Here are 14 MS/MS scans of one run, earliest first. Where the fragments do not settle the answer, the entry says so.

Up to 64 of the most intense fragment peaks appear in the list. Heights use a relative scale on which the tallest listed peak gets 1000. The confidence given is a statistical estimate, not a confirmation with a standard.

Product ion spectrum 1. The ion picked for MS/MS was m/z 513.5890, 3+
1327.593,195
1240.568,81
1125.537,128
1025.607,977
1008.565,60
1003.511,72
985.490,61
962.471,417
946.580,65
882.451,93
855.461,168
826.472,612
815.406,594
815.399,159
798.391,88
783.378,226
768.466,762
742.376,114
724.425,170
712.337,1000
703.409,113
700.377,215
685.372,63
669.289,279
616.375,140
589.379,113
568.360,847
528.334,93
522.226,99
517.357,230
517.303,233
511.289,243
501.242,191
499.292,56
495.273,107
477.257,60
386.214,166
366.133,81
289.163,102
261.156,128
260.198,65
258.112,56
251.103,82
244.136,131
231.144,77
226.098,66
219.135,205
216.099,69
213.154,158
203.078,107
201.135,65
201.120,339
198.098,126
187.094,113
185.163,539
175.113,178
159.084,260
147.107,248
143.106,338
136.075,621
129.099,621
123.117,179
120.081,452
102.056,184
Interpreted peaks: 102.056 immonium E, 120.081 immonium F, 216.099 b3, 260.198 y2, 499.292 y4-H2O, 517.303 y4, 616.375 y5, 703.409 y6, 985.490 y9-H2O, 1003.511 y9
Proposed sequence: ASGAFTGENSVEQIK isolated at M+1, probability 0.90
Mods: none; Monoisotopic mass: 1536.7420 Da; Share of listed intensity explained: 10%

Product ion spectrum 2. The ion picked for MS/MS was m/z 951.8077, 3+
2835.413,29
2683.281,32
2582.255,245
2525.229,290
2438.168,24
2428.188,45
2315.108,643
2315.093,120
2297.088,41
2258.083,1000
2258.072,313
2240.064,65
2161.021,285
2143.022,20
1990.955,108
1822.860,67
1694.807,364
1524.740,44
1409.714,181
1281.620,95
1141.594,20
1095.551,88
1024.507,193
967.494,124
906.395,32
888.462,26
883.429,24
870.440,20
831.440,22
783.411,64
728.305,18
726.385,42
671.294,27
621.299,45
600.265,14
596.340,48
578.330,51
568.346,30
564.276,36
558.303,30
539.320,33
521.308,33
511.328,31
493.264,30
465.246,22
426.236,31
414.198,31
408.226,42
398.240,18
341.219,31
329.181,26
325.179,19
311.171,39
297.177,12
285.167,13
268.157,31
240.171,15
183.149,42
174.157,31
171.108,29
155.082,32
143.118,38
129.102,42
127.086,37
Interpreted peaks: 127.086 internal GP-CO, 143.118 a2, 155.082 internal GP, 285.167 y3-H2O, 311.171 b4-H2O, 329.181 b4, 398.240 a5, 408.226 b5-H2O, 414.198 internal P(+15.99)GDK, 426.236 b5, 521.308 b6-H2O, 539.320 b6, 558.303 y6, 568.346 a7, 578.330 b7-H2O, 596.340 b7, 600.265 internal P(+15.99)GDKGE, 726.385 y8, 783.411 y9, 870.440 y10, 883.429 y20²⁺, 967.494 y11, 1024.507 y12, 1095.551 y13, 1141.594 b14-H2O, 1281.620 y15, 1409.714 y16, 1524.740 y17, 1694.807 y19, 1822.860 y21, 1990.955 y23, 2143.022 y25-H2O, 2161.021 y25, 2240.064 y26-H2O, 2258.083 y26, 2297.088 y27-H2O, 2315.108 y27, 2428.188 y28, 2525.229 y29, 2582.255 y30, 2683.281 y31
Proposed sequence: GLTGPIGPP(+15.99)GPAGAP(+15.99)GDKGEAGPSGPAGPTGAR, probability 0.70

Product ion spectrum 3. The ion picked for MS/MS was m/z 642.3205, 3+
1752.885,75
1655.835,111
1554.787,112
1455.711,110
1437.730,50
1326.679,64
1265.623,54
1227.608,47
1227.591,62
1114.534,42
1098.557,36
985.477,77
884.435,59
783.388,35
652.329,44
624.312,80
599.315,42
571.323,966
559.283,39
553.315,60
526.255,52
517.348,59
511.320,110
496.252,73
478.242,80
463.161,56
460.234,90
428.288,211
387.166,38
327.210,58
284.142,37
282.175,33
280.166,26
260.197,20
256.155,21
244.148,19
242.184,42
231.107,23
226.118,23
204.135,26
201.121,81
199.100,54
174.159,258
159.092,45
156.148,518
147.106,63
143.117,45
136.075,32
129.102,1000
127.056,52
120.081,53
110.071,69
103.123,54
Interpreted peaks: 120.081 immonium F, 783.388 y6, 884.435 y7, 985.477 y8, 1098.557 y9, 1227.608 y10, 1326.679 y11, 1437.730 b14-H2O, 1554.787 y13, 1655.835 y14, 1752.885 y15
Proposed sequence: GNPTVEVELTTEKGM(+15.99)FR isolated at M+1, probability 0.85
Mods: oxidation on M15; Monoisotopic mass: 1922.9408 Da; Share of listed intensity explained: 13%

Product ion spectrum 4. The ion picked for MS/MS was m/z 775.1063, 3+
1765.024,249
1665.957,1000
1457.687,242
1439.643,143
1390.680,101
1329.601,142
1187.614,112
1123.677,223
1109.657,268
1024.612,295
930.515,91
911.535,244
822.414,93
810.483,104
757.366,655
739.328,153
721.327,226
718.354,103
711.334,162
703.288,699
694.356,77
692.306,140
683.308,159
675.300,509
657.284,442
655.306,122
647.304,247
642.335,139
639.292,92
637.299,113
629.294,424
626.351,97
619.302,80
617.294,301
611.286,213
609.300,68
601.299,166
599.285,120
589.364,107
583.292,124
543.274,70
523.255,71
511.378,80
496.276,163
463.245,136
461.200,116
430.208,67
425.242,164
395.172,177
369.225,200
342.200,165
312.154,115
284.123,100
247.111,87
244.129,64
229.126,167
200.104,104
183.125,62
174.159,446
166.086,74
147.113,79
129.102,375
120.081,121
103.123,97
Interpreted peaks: 200.104 b2, 244.129 internal ATA, 284.123 b3-NH3, 369.225 y3, 543.274 internal PSASSL, 810.483 y7, 911.535 y8, 1024.612 y9, 1123.677 y10, 1665.957 y16, 1765.024 y17
Proposed sequence: QATASVVPSASSLVITALKEPPR isolated at M+1, probability 0.90
Mods: none; Monoisotopic mass: 2321.2955 Da; Share of listed intensity explained: 22%

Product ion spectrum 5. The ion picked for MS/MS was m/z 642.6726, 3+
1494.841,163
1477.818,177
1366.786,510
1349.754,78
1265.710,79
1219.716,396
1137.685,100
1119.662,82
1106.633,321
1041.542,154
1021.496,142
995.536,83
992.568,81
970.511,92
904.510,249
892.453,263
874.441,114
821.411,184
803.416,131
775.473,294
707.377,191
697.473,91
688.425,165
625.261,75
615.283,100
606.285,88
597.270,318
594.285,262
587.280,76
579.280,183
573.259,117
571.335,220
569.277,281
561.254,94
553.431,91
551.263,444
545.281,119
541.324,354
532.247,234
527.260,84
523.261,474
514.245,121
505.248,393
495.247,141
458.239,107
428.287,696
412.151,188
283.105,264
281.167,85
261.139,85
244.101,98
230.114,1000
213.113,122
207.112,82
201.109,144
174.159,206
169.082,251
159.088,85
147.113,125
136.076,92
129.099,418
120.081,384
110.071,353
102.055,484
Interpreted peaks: 102.055 a1, 110.071 immonium H, 120.081 immonium F, 147.113 y1, 428.287 y4, 594.285 b5, 707.377 b6, 775.473 y7, 803.416 b7-H2O, 821.411 b7, 874.441 b8-H2O, 892.453 b8, 904.510 y8, 1021.496 b9
Proposed sequence: EDIHVLNAEESFLPALK isolated at M+1, probability 0.99
Mods: none; Monoisotopic mass: 1923.9942 Da; Share of listed intensity explained: 28%

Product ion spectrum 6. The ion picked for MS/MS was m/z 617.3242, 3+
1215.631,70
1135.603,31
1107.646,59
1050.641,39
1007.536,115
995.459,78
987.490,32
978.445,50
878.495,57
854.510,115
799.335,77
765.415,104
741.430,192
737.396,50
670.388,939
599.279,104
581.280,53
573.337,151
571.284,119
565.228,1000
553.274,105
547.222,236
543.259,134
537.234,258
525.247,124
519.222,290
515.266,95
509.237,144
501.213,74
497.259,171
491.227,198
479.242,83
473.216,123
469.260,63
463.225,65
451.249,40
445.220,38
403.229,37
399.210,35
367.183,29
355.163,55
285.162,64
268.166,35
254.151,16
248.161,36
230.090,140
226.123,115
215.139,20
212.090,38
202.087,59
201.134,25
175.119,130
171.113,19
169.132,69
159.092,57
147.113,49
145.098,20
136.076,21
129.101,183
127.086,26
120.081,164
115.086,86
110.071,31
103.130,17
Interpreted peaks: 159.092 immonium W, 175.119 y1, 254.151 internal GPV, 268.166 internal PGL, 403.229 y3, 473.216 internal TWQG, 573.337 y5, 670.388 y6, 741.430 y7, 799.335 b7, 854.510 y8, 978.445 b9-NH3, 995.459 b9, 1050.641 y10, 1107.646 y11
Proposed sequence: NDPTWQGPVLAPGLIDR isolated at M+1, probability 0.99
Mods: none; Monoisotopic mass: 1847.9530 Da; Share of listed intensity explained: 29%

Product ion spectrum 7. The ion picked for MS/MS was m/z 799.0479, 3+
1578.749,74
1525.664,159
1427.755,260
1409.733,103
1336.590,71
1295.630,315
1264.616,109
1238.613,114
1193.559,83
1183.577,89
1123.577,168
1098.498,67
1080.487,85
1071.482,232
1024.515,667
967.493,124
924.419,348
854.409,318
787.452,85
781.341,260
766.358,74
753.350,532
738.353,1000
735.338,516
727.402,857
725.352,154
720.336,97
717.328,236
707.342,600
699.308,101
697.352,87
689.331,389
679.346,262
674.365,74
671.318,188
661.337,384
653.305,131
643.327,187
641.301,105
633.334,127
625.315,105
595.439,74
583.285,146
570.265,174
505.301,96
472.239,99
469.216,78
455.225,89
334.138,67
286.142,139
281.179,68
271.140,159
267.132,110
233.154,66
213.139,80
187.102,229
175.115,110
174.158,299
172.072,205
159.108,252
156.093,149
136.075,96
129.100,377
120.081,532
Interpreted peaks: 120.081 immonium F, 136.075 immonium Y, 172.072 b2, 271.140 b3, 334.138 internal FGE, 455.225 internal PATNA, 469.216 y4, 570.265 y5, 583.285 internal PATNAQ, 641.301 y6, 720.336 y7-H2O, 738.353 y7, 766.358 b7, 924.419 y9, 1071.482 y10, 1080.487 b11-H2O, 1098.498 b11, 1193.559 b12-H2O
Proposed sequence: GNVFANYSTGSILFGEPATNAQH, probability 0.90
Mods: none; Monoisotopic mass: 2394.1240 Da; Error: -0.9 ppm; Share of listed intensity explained: 27%

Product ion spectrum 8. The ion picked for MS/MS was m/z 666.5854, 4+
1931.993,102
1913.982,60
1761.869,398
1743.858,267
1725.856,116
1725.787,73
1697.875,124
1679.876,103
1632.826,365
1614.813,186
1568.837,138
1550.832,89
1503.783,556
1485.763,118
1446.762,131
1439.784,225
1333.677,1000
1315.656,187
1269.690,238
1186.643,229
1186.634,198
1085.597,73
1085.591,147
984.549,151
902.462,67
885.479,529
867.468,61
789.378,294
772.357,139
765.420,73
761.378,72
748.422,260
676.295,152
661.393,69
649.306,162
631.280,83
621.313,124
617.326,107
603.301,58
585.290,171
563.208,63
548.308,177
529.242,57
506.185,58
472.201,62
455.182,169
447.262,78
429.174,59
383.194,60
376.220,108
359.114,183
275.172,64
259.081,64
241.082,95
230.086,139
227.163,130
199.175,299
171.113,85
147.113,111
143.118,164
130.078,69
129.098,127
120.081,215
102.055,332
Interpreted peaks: 102.055 immonium E, 120.081 immonium F, 143.118 internal GI-CO, 147.113 y1, 171.113 internal GI, 275.172 y2, 376.220 y3, 548.308 y5, 585.290 b5, 661.393 y6, 748.422 y7, 761.378 a7, 772.357 b7-NH3, 789.378 b7, 867.468 y8-H2O, 885.479 y8, 902.462 b8, 984.549 y9, 1085.597 y10, 1186.643 y11, 1333.677 y12, 1439.784 y14-CH4SO, 1446.762 y13, 1485.763 y14-H2O, 1503.783 y14, 1568.837 y15-CH4SO, 1614.813 y15-H2O, 1632.826 y15, 1697.875 y16-CH4SO, 1743.858 y16-H2O, 1761.869 y16
Proposed sequence: VIDEQFGIEEGLM(+15.99)TTVHSLTATQK, probability 0.40; alternatively IINDEFGIDEALM(+15.99)TTVHSITATQK, probability 0.40; alternatively IINDEFGIEEGLM(+15.99)TTVHSITATQK, probability 0.10

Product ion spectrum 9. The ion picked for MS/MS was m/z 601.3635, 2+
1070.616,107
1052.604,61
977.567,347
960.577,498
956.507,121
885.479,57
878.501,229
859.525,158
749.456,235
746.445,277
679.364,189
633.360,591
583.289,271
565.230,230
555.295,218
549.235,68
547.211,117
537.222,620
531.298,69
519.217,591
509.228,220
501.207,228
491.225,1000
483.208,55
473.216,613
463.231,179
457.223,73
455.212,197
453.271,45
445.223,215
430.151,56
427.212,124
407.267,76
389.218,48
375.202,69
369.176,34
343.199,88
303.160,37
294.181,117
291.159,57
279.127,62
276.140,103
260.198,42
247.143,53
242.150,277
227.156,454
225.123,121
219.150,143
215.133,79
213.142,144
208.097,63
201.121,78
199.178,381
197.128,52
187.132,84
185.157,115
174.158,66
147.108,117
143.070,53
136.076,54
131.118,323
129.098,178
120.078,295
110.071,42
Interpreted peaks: 120.078 immonium F, 225.123 b2-NH3, 242.150 b2, 294.181 y2, 343.199 b3, 407.267 y3, 453.271 internal IIPE, 633.360 y5, 746.445 y6, 859.525 y7, 960.577 y8, 1070.616 y9-H2O
Proposed sequence: LQTIIPEIFK, probability 0.50; alternatively LQTILPEIFK, probability 0.50

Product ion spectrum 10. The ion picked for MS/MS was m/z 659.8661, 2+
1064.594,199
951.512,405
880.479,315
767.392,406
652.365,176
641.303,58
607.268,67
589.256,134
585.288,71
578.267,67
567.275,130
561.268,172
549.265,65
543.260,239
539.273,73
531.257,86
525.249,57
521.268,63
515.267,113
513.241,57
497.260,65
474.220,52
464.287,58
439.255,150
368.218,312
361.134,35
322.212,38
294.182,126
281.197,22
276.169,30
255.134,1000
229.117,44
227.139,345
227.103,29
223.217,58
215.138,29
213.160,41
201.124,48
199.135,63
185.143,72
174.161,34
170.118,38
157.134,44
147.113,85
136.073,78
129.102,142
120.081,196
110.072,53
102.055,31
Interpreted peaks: 120.081 immonium F, 129.102 y1-H2O, 147.113 y1, 201.124 internal DI-CO, 227.139 a2, 229.117 internal DI, 255.134 b2, 276.169 y2-H2O, 294.182 y2, 361.134 internal DSTG, 368.218 b3, 439.255 b4, 464.287 y4, 652.365 y6, 767.392 y7, 880.479 y8, 951.512 y9, 1064.594 y10
Proposed sequence: (+26.02)-IDIAIDSTGIFK, probability 0.85
Mods: an acetaldehyde adduct on the N-terminus; Monoisotopic mass: 1317.7180 Da; Error: -0.3 ppm; Share of listed intensity explained: 65%

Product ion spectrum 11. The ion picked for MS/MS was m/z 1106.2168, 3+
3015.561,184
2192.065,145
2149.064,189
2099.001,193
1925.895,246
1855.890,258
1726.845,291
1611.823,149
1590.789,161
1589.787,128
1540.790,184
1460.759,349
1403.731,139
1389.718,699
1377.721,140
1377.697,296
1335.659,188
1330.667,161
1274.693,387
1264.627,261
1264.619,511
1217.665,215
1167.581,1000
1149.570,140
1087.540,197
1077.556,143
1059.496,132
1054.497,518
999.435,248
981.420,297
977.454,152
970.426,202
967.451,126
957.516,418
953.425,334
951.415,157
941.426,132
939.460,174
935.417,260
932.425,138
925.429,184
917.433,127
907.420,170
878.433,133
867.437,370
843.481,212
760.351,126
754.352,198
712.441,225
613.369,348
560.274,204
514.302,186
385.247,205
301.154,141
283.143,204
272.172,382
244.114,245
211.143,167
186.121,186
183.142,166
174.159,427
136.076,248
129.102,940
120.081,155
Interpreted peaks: 120.081 immonium F, 136.076 immonium Y, 211.143 internal IP, 272.172 y2, 283.143 b3-H2O, 301.154 b3, 514.302 y4, 560.274 internal PLYAD, 613.369 y5, 712.441 y6, 843.481 y7, 939.460 b9, 957.516 y8, 1054.497 b10, 1149.570 b11-H2O, 1167.581 b11, 1217.665 y10, 1264.627 b12, 1274.693 y11, 1377.721 b13, 1389.718 y12, 1460.759 y13, 1540.790 b14, 1589.787 y14, 1590.789 y14 M+1, 1611.823 b15, 1726.845 b16, 1855.890 b17, 2099.001 b20, 2149.064 y19
Proposed sequence: DGKPVSAFHDIPLYADEAN(+0.98)GIFNMVVEIPR isolated at M+1, probability 0.90
Mods: deamidation on N19; Monoisotopic mass: 3314.6282 Da; Share of listed intensity explained: 51%

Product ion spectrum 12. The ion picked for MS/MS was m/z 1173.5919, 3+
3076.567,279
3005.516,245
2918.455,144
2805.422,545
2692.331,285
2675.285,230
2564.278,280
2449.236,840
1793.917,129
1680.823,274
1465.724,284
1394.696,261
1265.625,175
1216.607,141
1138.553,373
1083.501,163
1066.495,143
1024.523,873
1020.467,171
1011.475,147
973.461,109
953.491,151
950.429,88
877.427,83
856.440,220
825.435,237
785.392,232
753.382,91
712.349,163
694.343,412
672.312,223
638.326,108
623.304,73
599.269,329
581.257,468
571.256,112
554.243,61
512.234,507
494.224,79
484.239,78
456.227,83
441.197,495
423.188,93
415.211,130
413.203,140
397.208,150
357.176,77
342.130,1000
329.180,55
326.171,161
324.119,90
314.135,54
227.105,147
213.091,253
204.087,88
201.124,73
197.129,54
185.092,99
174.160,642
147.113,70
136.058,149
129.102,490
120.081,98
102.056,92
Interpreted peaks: 102.056 immonium E, 129.102 y1-H2O, 147.113 y1, 185.092 a2, 197.129 internal PV, 201.124 internal SI, 227.105 internal PE, 314.135 a3, 324.119 b3-H2O, 326.171 internal PEV, 329.180 internal QSI, 342.130 b3, 357.176 internal LQD, 397.208 internal PEVA, 413.203 a4, 415.211 y3, 423.188 b4-H2O, 441.197 b4, 456.227 internal PVMQ, 484.239 a5, 494.224 b5-H2O, 512.234 b5, 581.257 b6-H2O, 599.269 b6, 672.312 y5, 694.343 b7-H2O, 712.349 b7, 785.392 y6, 825.435 b8, 856.440 y7, 953.491 b9, 1024.523 y9, 1138.553 y10, 1216.607 y22-NH3²⁺, 1394.696 y12, 1465.724 y13, 1680.823 y15, 1793.917 y16, 2449.236 y22, 2564.278 y23, 2675.285 y24-NH3, 2692.331 y24, 2805.422 y25, 2918.455 y26, 3005.516 y27, 3076.567 y28
Proposed sequence: DPEVASILQDPVMQSILSQAQQNPAALQEHMK isolated at M+2, probability 0.99
Mods: none; Monoisotopic mass: 3515.7389 Da; Share of listed intensity explained: 81%

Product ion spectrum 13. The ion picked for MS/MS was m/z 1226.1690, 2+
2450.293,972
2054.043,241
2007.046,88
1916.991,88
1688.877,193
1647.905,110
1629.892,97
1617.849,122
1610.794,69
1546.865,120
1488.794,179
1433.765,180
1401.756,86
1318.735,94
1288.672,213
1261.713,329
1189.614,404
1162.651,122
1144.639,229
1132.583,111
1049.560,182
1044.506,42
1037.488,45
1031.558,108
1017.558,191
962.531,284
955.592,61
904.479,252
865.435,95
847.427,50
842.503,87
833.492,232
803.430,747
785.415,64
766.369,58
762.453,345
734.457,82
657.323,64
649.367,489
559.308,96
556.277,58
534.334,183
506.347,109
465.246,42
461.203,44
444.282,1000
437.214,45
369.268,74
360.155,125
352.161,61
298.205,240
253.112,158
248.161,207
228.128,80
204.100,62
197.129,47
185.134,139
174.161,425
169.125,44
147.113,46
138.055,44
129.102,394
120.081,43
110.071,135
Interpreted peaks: 110.071 immonium H, 120.081 immonium F, 129.102 y1-H2O, 147.113 y1, 197.129 internal PV, 248.161 y2, 352.161 internal VHD, 360.155 internal PFD, 437.214 internal HDIA, 444.282 y4, 461.203 internal TPFD, 465.246 internal LVHD, 506.347 a5, 534.334 b5, 556.277 internal PFDPV, 559.308 y5, 649.367 b6, 657.323 internal PFDPVT, 734.457 a7, 762.453 b7, 785.415 y7-H2O, 803.430 y7, 833.492 b8, 904.479 y8, 962.531 b9, 1017.558 y9, 1031.558 b10-H2O, 1049.560 b10, 1132.583 y10, 1144.639 b11-H2O, 1162.651 b11, 1189.614 y11, 1261.713 b12, 1288.672 y12, 1318.735 b13, 1401.756 y13, 1433.765 b14, 1488.794 y14, 1546.865 b15, 1617.849 y15, 1629.892 b16-H2O, 1647.905 b16, 1688.877 y16, 1916.991 y18, 2007.046 b19, 2054.043 y19
Proposed sequence: IALVHDIAESLVGDITPFDPVTK isolated at M+1, probability 0.99
Mods: none; Monoisotopic mass: 2449.3104 Da; Share of listed intensity explained: 76%

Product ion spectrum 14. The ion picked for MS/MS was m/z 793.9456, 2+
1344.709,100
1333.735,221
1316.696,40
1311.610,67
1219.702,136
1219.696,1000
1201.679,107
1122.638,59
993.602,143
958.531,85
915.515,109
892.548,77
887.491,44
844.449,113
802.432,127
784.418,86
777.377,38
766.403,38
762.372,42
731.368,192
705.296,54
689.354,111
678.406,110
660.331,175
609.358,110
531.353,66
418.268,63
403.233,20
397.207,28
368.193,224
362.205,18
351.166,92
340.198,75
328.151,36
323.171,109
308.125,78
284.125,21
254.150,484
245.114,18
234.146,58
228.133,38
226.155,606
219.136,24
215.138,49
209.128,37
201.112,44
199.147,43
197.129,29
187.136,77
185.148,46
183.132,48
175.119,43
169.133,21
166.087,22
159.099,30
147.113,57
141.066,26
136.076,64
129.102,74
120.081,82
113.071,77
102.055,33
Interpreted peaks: 102.055 immonium E, 113.071 a1, 120.081 immonium F, 129.102 y1-H2O, 141.066 b1, 147.113 y1, 197.129 internal TL-H2O, 215.138 internal TL, 226.155 a2, 228.133 internal LN, 234.146 y2, 254.150 b2, 328.151 internal PET, 340.198 a3, 351.166 b3-NH3, 362.205 internal TLF, 368.193 b3, 418.268 y4, 531.353 y5, 689.354 internal PETTLF, 892.548 y8, 993.602 y9, 1122.638 y10, 1201.679 y11-H2O, 1219.696 y11, 1316.696 y12-NH3, 1333.735 y12
Proposed sequence: (+26.02)-NLNPETTLFLIASK, probability 0.80

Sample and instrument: For digestion, trypsin was used.